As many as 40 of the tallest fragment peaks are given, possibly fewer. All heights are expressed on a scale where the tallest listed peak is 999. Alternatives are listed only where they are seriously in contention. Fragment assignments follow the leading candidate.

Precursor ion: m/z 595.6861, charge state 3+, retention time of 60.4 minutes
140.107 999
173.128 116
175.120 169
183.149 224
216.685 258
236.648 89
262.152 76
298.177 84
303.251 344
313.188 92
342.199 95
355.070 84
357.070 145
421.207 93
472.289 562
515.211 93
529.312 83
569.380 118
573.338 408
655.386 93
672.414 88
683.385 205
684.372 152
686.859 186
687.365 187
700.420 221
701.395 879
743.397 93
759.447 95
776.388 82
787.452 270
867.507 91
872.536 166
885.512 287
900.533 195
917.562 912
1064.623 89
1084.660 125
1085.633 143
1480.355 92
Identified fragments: y1 (175.120); y2 (262.152); y4 (472.289); y4^2+ (236.648); y5 (573.338); y6 (701.395); y7 (885.512); y9 (1085.633); b5 (569.380); b6 (700.420); b7 (787.452); b8 (900.533); b9 (1084.660); y6-NH3 (684.372); y7-H2O (867.507); b6-NH3^2+ (342.199); a8 (872.536); internal-PLS (298.177); internal-K[+56.0262]Q (313.188)
Hits:
1. LRSVLMSLK[+56.0262]QTPLSR [fairly high]
PTMs: propionylation on K9; Molecular formula: C78H141N23O22S; Calculated mass: 1784.0342 Da; Matched intensity: 48%; Bond coverage: 9 of 14; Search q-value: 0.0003; Taxon: Homo sapiens; Order not fixed by the main ion series: L1-L5, P12-L13

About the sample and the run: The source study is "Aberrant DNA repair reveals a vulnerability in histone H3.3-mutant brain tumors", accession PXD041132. The sample originates from Homo sapiens. Conditions of this sample: strain: U2OS; material: cells (histone gel bands from total extract). Proteolysis: trypsin. Fragmentation was carried out by HCD, with Q Exactive HF as the instrument.